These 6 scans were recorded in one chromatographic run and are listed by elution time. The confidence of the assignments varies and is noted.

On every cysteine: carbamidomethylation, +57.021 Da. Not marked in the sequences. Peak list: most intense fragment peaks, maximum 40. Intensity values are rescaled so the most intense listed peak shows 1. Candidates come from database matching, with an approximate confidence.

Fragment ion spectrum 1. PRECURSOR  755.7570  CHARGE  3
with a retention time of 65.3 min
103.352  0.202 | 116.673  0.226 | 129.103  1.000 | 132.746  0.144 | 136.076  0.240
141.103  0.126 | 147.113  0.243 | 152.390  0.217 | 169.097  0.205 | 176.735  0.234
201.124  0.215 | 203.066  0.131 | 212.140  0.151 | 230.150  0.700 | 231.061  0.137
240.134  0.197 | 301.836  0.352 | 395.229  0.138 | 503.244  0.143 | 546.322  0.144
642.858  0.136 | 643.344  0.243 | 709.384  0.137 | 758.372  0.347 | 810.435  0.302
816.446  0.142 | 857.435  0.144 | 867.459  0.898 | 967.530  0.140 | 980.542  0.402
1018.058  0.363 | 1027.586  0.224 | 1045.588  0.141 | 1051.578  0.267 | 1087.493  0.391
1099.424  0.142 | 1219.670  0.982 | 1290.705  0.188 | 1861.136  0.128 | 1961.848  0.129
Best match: TKTVITSDKAPAAIGTYSQAIK at M+1
Est. probability: 99%
Ion assignments:
* 129.103 = y1-H2O
* 1219.670 = y12
* 867.459 = y8
* 230.150 = b2
* 980.542 = y9
* 1018.058 = y20++
* 810.435 = y7
* 1051.578 = y10
* 147.113 = y1
* 136.076 = Y immonium
* 1027.586 = b10-H2O
* 201.124 = int TV
* 169.097 = int AP
* 240.134 = int APA
* 1290.705 = y13
* 212.140 = b2-H2O
* 546.322 = y5
* 1045.588 = b10
* 709.384 = y6
* 642.858 = b13++
* 203.066 = int SD
* 141.103 = int AP-CO

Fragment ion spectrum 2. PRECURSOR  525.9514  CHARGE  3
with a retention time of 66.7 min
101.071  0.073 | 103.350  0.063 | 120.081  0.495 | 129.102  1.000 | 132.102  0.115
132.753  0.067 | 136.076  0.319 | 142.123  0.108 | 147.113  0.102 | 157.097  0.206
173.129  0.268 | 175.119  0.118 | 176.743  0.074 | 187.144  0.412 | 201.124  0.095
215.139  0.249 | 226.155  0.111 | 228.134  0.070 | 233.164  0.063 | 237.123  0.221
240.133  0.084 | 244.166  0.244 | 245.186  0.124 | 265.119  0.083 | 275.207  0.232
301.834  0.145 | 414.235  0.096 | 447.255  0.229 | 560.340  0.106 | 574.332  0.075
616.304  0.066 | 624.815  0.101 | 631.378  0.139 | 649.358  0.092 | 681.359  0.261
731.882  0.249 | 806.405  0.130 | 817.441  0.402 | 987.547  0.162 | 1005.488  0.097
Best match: none found

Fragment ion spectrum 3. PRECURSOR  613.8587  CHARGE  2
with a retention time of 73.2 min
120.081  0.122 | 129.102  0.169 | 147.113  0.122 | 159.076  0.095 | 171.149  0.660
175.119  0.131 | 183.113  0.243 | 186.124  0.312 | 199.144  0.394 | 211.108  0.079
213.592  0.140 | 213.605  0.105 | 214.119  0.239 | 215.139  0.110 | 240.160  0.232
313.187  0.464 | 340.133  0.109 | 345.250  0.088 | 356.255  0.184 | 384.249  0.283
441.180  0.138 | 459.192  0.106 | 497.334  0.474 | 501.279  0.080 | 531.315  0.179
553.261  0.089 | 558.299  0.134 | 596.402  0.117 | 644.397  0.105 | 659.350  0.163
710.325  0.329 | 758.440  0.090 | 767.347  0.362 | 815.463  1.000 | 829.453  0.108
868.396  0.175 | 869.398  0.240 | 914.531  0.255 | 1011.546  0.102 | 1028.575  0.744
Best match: VVNVGNLGDIVK
Est. probability: 75%
Other possibilities: anything else - 25%
Ion assignments:
* 815.463 = y8
* 1028.575 = y10
* 171.149 = a2
* 313.187 = b3
* 199.144 = b2
* 186.124 = int VN-CO
* 914.531 = y9
* 214.119 = int VN
* 531.315 = y5
* 129.102 = y1-H2O
* 147.113 = y1
* 644.397 = y6
* 1011.546 = y10-NH3
* 758.440 = y7

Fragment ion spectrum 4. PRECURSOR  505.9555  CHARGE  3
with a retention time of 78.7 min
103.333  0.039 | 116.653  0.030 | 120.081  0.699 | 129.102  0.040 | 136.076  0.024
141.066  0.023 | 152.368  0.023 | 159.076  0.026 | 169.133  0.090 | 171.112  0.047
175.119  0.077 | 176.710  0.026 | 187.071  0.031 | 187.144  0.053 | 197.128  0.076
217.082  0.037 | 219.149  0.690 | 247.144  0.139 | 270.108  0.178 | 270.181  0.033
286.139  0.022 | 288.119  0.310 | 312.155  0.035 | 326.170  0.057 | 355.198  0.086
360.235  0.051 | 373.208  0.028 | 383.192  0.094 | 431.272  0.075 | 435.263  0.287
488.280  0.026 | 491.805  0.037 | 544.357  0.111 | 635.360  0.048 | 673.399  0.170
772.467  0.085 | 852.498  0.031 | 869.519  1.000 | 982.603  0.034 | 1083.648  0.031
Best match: FVADTLPVE[Methyl]VAGKR
Est. probability: 40%
Other possibilities: anything else - 60%
Ion assignments:
* 869.519 = y8
* 120.081 = F immonium
* 219.149 = a2
* 288.119 = int ADT
* 435.263 = y8++
* 270.108 = int ADT-H2O
* 673.399 = y6
* 247.144 = b2
* 169.133 = int PV-CO
* 772.467 = y7
* 175.119 = y1
* 197.128 = int PV
* 431.272 = y4
* 360.235 = y3
* 635.360 = y12++
* 171.112 = int VA
* 217.082 = int DT
* 491.805 = y9++
* 982.603 = y9
* 852.498 = y8-NH3
* 1083.648 = y10
* 187.071 = int AD
* 159.076 = int AD-CO
* 286.139 = int VAD

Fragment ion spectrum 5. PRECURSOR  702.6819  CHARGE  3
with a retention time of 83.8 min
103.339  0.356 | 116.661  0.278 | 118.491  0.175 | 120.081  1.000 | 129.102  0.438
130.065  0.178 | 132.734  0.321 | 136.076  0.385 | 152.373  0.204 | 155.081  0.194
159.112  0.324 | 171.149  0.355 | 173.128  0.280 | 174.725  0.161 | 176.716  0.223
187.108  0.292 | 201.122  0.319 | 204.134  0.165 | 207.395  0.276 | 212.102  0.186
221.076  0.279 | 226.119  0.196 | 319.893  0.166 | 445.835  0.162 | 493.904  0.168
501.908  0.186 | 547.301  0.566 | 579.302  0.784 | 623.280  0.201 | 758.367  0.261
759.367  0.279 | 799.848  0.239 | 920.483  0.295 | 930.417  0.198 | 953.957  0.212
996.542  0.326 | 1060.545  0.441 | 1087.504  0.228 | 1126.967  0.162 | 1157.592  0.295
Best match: GPASSVYGQTPPGGLLDM[Oxidation]VSR at M+1
Est. probability: 80%
Other possibilities: anything else - 20%
Ion assignments:
* 579.302 = y11++
* 547.301 = y11-CH4SO++
* 1060.545 = y10
* 136.076 = Y immonium
* 996.542 = y10-CH4SO
* 1157.592 = y11
* 623.280 = y5
* 226.119 = b3
* 155.081 = b2
* 212.102 = int PGG

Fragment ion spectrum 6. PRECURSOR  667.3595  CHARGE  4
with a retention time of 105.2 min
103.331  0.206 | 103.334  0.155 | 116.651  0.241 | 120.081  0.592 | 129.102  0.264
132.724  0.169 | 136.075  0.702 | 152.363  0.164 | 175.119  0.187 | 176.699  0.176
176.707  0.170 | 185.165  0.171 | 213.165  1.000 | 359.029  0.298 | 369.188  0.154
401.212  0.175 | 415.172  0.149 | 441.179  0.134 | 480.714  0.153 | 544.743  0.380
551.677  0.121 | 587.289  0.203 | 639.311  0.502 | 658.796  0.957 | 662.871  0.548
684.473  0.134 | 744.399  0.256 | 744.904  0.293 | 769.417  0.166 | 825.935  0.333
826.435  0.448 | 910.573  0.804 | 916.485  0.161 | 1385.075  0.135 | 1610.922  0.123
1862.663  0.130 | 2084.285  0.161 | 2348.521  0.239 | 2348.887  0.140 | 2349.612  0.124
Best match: LKQANVDFVYYGGYHPELGLILR at M+1
Est. probability: 90%
Ion assignments:
* 910.573 = y8
* 136.075 = Y immonium
* 120.081 = F immonium
* 662.871 = y12++
* 826.435 = y14++ M+1
* 825.935 = y14++
* 744.904 = y13++ M+1
* 744.399 = y13++
* 175.119 = y1
* 769.417 = b7
* 916.485 = b8
* 415.172 = int GGYH
* 684.473 = y6

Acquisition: The digestion used trypsin. The spectra were recorded on Q Exactive HF.